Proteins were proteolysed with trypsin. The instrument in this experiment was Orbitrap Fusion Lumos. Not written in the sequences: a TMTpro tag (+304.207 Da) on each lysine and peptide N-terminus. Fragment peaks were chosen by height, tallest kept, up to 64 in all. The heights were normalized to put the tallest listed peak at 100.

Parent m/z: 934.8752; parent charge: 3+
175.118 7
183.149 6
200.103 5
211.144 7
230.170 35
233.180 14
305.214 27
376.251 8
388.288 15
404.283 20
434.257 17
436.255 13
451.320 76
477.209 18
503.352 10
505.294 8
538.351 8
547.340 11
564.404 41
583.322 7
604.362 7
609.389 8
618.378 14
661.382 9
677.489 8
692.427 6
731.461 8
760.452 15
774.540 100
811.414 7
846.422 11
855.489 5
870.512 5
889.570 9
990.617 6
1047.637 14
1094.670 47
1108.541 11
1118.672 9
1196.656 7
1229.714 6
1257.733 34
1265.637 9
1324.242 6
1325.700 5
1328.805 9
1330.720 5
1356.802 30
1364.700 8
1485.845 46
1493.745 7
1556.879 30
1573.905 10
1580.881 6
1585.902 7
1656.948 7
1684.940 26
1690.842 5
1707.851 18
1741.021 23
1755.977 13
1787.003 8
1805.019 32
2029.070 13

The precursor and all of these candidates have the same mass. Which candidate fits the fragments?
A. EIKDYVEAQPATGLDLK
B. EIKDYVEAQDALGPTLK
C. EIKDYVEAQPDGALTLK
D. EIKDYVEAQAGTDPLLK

Final answer: D, EIKDYVEAQAGTDPLLK. The b and y ion matches total 11 for A, 11 for B, 11 for C and 18 for D.

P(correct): 0.99
Assigned peaks: internal-PL-CO (183.15), internal-AQ (200.10), internal-PL (211.14), whole tag (305.21), b1+ (434.26), y1+ (451.32), b2+ (547.34), y2+ (564.40), y3+ (677.49), y4+ (774.54), y5+ (889.57), y6+ (990.62), y7+ (1047.64), b4+ (1094.67), y8+ (1118.67), y9-NH3+ (1229.71), b5+ (1257.73), a6+ (1328.81), b6+ (1356.80), b7+ (1485.85), b8+ (1556.88), a9+ (1656.95), b9+ (1684.94), b10+ (1755.98), b13+ (2029.07)